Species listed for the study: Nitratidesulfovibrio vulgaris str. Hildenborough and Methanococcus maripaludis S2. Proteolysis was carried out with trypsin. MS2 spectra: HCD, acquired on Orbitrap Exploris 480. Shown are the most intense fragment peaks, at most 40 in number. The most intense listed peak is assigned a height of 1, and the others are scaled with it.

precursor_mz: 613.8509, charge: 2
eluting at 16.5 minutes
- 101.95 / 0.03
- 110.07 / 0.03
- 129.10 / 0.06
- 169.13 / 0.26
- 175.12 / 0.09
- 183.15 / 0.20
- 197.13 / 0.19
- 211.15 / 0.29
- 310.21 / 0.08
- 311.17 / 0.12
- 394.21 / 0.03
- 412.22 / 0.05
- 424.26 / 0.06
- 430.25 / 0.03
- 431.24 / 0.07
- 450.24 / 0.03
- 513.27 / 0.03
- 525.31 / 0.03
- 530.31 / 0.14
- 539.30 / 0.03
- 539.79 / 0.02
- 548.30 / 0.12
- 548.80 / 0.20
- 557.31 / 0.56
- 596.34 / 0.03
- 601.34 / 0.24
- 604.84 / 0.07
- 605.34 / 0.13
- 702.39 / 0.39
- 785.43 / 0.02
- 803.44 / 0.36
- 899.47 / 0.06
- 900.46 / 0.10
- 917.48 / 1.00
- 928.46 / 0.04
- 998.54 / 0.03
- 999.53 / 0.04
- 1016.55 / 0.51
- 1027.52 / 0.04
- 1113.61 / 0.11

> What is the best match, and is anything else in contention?
LPVNTTAVNAAR
Assignment confidence: 99%
Alternative assignments: nothing close

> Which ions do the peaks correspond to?
ion	m/z
int. PV-CO	169.13
y1	175.12
a2	183.15
int. PV	197.13
b2	211.15
b3	310.21
int. PVN	311.17
int. PVNT	412.22
b4	424.26
y4	431.24
y9-H2O 2+	450.24
int. PVNTT	513.27
b5	525.31
y5	530.31
y11-H2O 2+	548.30
y11-NH3 2+	548.80
y11 2+	557.31
y6	601.34
prec-H2O 2+	604.84
prec-NH3 2+	605.34
y7	702.39
y8-H2O	785.43
y8	803.44
y9-H2O	899.47
y9-NH3	900.46
y9	917.48
y10-H2O	998.54
y10-NH3	999.53
y10	1016.55
y11	1113.61